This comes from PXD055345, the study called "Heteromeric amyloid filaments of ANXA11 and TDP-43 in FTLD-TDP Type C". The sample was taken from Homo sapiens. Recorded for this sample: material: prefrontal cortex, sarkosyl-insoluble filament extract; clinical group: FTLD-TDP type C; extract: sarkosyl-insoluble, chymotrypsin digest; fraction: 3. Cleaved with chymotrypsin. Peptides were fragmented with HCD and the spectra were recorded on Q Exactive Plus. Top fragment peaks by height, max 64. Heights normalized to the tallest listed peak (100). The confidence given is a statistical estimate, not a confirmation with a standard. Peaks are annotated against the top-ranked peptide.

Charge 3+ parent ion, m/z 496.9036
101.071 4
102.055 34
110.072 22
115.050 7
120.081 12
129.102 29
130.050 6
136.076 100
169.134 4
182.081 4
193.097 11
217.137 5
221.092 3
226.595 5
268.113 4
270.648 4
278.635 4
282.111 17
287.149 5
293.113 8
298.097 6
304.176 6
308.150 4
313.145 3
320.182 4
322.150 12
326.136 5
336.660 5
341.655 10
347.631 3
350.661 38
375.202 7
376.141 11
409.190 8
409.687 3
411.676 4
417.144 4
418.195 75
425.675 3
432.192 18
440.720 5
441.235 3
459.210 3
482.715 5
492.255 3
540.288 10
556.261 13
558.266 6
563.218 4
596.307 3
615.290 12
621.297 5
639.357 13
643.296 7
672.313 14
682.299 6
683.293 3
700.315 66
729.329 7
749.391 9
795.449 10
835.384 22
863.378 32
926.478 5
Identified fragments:
540.288 y4
270.648 y4(2+)
639.357 y5
320.182 y5(2+)
795.449 y7
926.478 y8
596.307 y10(2+)
298.097 b2
563.218 b4
282.111 b4(2+)
347.631 b5(2+)
376.141 b6(2+)
425.675 b7(2+)
417.144 b3-H2O
101.071 Imm-Q
110.072 Imm-H
Possible identities:
  HC(cam)HQMGVVHRDL: 90%
Error: +1.0 ppm
Backbone bonds with an ion: 6 of 11
Observed mass: 1487.689 Da